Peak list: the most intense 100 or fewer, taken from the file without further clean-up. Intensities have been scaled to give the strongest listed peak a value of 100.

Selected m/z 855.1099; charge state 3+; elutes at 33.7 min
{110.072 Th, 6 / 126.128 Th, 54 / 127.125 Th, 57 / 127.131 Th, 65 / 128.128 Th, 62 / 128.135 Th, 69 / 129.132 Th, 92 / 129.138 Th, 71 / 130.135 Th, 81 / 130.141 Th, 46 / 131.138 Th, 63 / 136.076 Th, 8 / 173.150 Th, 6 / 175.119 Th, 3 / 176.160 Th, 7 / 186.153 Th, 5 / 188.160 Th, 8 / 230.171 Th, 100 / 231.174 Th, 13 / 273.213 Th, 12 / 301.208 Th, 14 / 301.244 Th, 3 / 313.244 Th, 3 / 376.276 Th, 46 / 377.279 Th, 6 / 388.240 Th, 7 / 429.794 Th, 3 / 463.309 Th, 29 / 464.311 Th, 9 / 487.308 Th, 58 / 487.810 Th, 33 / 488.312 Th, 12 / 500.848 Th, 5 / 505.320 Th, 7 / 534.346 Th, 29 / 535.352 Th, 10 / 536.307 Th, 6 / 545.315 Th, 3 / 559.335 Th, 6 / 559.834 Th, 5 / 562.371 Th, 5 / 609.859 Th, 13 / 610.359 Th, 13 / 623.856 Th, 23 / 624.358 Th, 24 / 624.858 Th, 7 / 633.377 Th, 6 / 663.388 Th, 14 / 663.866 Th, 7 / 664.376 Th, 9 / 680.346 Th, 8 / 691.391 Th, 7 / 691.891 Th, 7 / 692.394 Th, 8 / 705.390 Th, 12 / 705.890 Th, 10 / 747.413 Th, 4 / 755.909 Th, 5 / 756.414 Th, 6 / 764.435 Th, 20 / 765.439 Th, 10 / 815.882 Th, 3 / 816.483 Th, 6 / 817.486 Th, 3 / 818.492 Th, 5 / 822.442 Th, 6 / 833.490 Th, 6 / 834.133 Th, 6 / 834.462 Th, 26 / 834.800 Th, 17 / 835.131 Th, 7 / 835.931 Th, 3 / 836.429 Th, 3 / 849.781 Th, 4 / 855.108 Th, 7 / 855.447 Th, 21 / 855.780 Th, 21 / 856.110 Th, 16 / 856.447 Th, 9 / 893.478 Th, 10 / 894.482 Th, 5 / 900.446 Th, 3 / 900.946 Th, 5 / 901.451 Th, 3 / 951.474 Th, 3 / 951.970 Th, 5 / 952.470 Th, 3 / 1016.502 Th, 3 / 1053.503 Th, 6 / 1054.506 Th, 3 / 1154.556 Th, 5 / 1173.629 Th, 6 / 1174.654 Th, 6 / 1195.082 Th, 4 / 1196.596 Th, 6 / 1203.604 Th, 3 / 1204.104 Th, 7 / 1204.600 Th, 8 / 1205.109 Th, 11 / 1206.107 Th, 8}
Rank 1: [+229.1629]-ASLK[+229.1629]DSGEYTC[+57.0215]ETEASK[+229.1629]
Confidence: firm
Modifications: a TMT 6/10/11-plex tag on the N-terminus, a TMT 6/10/11-plex tag on K4, carbamidomethylation on C11 and a TMT 6/10/11-plex tag on K17
Monoisotopic mass: 2562.3092 Da
Matched intensity: 80%
Backbone bonds with an ion: 14 of 16
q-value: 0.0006
Fragment annotation: y1 at 376.28, y2 at 463.31, y3 at 534.35, y4 at 663.39, y5 at 764.44, y6 at 893.48, y7 at 1053.50, y8 at 1154.56, b1 at 301.21, b2 at 388.24, b4^2 at 429.79, b5^2 at 487.31, b7^2 at 559.34, b8^2 at 623.86, b9^2 at 705.39, b10^2 at 755.91, b11^2 at 835.93, b12^2 at 900.45, y5-NH3 at 747.41, a1 at 273.21, parent^3 at 855.11, Imm-Y at 136.08, tag ion at 230.17, reporter ion at 126.13, reporter ion at 127.13, reporter ion at 127.13, reporter ion at 128.13, reporter ion at 128.14, reporter ion at 129.13, reporter ion at 129.14, reporter ion at 130.14, reporter ion at 130.14, reporter ion at 131.14, tag ion M+1 at 231.17, y1 M+1 at 377.28, y2 M+1 at 464.31, b5^2 M+1 at 487.81, b5^2 M+2 at 488.31, y3 M+1 at 535.35, b7^2 M+1 at 559.83, b8^2 M+1 at 624.36, b8^2 M+2 at 624.86, b9^2 M+1 at 705.89, b10^2 M+1 at 756.41, y5 M+1 at 765.44, b11^2 M+1 at 836.43, parent^3 M+1 at 855.45, parent^3 M+2 at 855.78, parent^3 M+3 at 856.11, y6 M+1 at 894.48, b12^2 M+1 at 900.95, b12^2 M+2 at 901.45, y7 M+1 at 1054.51

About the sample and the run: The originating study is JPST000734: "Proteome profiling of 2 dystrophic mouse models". Species sampled: Mus musculus. Experimental condition: strain: C57BL/6 background; material: tibialis anterior muscle; health: mixed: healthy and Duchenne muscular dystrophy models; time: 16 weeks of age; multiplexed genotypes: wild type, mdx, mdx52 (3 mice each); fraction: IEF fraction 46. Digested with trypsin. Acquisition details: instrument Q Exactive, fragmentation HCD.